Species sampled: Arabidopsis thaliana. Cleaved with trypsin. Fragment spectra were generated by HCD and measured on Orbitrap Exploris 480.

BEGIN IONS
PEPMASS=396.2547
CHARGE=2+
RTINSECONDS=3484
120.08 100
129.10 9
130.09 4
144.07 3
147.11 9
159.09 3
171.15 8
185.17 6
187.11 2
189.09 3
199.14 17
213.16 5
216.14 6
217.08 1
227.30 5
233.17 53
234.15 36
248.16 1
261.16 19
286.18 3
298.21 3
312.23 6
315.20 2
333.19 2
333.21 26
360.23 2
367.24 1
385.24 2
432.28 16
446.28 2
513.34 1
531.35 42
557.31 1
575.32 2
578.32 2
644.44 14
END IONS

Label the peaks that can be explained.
{"147.11": "y1", "234.15": "y2", "333.21": "y3", "432.28": "y4", "531.35": "y5", "644.44": "y6", "261.16": "b2", "360.23": "b3", "129.10": "y1-H2O", "130.09": "y1-NH3", "216.14": "y2-H2O", "315.20": "y3-H2O", "513.34": "y5-H2O", "233.17": "a2", "171.15": "int VV-CO", "185.17": "int LV-CO", "187.11": "int VS", "199.14": "int VV", "213.16": "int LV", "286.18": "int VVS", "298.21": "int VVV", "312.23": "int LVV", "385.24": "int VVVS", "120.08": "imm. F"}

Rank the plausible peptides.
{"FLVVVSK": "99%"}

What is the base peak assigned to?
The ion at m/z 120.08 is imm. F, corresponding to the immonium ion of phenylalanine.

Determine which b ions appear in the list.
b2 and b3.